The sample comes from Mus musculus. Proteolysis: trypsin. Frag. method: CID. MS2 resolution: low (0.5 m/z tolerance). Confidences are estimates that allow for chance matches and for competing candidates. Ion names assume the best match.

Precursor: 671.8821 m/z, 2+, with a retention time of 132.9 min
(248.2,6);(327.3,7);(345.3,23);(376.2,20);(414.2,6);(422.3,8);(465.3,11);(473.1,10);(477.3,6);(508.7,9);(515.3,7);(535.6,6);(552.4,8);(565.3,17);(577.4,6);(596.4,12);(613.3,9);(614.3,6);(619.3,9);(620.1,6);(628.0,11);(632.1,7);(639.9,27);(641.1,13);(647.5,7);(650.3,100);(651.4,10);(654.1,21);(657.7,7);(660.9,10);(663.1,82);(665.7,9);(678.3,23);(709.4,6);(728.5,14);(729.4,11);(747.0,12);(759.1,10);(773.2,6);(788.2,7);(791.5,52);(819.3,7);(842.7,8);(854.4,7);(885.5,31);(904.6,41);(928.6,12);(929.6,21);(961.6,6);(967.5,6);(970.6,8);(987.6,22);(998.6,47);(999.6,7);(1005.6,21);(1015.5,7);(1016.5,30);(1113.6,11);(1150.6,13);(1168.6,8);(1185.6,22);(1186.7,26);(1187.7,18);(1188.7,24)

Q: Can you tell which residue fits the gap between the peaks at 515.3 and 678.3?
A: The two peaks differ by 163.0; this matches tyrosine (Y), residue mass 163.1.

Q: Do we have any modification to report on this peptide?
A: Yes, the peptide bears a TMT 6/10/11-plex tag on the N-terminus.

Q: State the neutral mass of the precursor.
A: The neutral mass is 1341.750 Da, from (m/z − 1.00728) × 2.

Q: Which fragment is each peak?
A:
345.3  b1
422.3  y3-NH3
515.3  b3
552.4  y4
647.5  y5-H2O
663.1  p-H2O^2
678.3  b4
791.5  b5
885.5  y7
904.6  b6
987.6  b7-H2O
998.6  y8
999.6  y8 iso1
1005.6  b7
1150.6  b8-H2O
1168.6  b8

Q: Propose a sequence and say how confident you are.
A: [TMT6plex]-DLGYIITYR (99%)

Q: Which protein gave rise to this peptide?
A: Tissue factor (F3, P20352), residues 182 to 190.